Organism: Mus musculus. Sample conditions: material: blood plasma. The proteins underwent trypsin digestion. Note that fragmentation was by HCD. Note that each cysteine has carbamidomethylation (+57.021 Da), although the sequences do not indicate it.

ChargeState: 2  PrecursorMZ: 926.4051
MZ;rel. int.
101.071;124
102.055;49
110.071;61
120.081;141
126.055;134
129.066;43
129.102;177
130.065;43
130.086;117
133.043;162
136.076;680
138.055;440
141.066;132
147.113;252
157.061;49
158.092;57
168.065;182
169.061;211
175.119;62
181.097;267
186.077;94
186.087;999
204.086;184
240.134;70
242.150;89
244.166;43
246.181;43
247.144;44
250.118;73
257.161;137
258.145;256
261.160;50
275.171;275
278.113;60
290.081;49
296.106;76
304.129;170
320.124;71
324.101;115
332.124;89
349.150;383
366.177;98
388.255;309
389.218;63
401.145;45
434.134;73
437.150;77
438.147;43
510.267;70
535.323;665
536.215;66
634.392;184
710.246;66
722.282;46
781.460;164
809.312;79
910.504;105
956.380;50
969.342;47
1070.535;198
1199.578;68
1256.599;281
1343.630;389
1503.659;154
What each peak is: [(186.087, "b2"), (136.076, "immonium Y"), (535.323, "y4"), (1343.630, "y11"), (349.150, "b3"), (388.255, "y3"), (1256.599, "y10"), (275.171, "y2"), (258.145, "y2-NH3"), (147.113, "y1"), (169.061, "b2-NH3"), (1070.535, "y8"), (634.392, "y5"), (129.102, "y1-H2O"), (781.460, "y6"), (133.043, "immonium C(cam)"), (1503.659, "y12"), (120.081, "immonium F"), (257.161, "y2-H2O"), (101.071, "immonium Q"), (130.086, "y1-NH3"), (324.101, "internal YC"), (910.504, "y7"), (332.124, "b3-NH3"), (242.150, "internal LQ"), (437.150, "internal CEF"), (296.106, "internal YC-CO"), (250.118, "internal NY-CO"), (434.134, "internal CSGE"), (1199.578, "y9"), (536.215, "internal CEFV"), (389.218, "internal FLQ"), (278.113, "internal NY"), (158.092, "a2"), (261.160, "internal FL"), (102.055, "immonium E"), (290.081, "internal EC"), (247.144, "internal FV"), (438.147, "internal NYC")]
Shortlist: {"ANYCSGECEFVFLQK": "99%"}
Modified residues: only the fixed ones; Elemental formula: C81H118N20O26S2; Theoretical neutral mass: 1850.7968 Da; Precursor mass error: -0.6 ppm; Explained intensity: 74%; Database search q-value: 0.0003; Taxon: Mus musculus